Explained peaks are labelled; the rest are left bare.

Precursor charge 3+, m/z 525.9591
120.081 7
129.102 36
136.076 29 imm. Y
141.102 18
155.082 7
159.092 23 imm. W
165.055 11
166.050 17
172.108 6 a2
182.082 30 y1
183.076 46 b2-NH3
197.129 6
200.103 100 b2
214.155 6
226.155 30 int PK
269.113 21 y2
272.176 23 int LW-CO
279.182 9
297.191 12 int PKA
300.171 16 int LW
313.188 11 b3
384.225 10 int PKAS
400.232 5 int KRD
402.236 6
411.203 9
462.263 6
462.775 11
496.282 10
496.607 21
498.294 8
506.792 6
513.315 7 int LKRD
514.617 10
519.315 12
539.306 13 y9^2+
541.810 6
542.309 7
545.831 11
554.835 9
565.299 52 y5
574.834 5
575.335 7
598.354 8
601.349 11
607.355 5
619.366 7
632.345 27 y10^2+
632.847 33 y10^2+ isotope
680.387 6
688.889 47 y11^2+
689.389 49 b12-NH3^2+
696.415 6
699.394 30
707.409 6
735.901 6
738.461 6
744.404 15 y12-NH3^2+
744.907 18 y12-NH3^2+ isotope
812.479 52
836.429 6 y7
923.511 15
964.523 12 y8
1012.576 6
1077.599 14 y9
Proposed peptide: AQLWLKRDPKASY
Probability correct: 0.99
Mods: none; Chemical formula: C73H114N20O19; Monoisotopic mass: 1574.8569 Da; Matched intensity: 61%; Bond coverage: 8 of 12; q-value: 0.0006

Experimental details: Digested with Asp-N. Instrument used: Orbitrap Exploris 480. Fragmentation used: HCD.